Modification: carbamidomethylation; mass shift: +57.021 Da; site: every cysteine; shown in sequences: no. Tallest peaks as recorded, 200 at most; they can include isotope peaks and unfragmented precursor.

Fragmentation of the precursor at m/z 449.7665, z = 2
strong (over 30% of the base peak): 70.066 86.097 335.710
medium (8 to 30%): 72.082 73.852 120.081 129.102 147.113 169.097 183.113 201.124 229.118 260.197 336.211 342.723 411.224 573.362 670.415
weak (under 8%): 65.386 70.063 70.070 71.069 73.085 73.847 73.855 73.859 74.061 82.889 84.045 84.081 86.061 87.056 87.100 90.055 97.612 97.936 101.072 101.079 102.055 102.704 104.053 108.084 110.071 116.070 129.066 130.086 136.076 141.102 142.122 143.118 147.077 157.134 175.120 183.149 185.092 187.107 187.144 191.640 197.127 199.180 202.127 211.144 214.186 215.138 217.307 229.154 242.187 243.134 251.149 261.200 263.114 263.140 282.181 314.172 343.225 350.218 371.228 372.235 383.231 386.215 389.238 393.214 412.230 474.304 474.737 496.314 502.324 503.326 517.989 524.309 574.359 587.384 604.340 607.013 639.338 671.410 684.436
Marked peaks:
147.11 y1
260.20 y2
389.24 y3
502.32 y4
573.36 y5
670.42 y6
335.71 y6++
229.12 b2
639.34 b6
129.10 y1-H2O
130.09 y1-NH3
242.19 y2-H2O
371.23 y3-H2O
201.12 a2
141.10 internal PA-CO
169.10 internal PA
215.14 internal IE-CO
243.13 internal IE
282.18 internal PAI
314.17 internal AIE
411.22 internal PAIE
524.31 internal PAIEL
70.07 immonium P
84.05 immonium E-H2O
84.08 immonium K-NH3
86.10 immonium L/I
102.06 immonium E
71.07 immonium P 13C
87.10 immonium L/I 13C
202.13 a2 13C
261.20 y2 13C
336.21 y6++ 13C
372.24 y3-H2O 13C
412.23 internal PAIE 13C
503.33 y4 13C
First choice: LDPAIELK [very high]
Elemental formula: C41H71N9O13
Matched intensity: 72%
Backbone bonds with an ion: 6 of 7
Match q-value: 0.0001
Neutral mass: 897.518 Da

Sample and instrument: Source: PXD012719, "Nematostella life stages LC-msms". Taxon: Nematostella vectensis. The proteins underwent trypsin digestion. The spectra come from Q Exactive, and fragmentation was by HCD.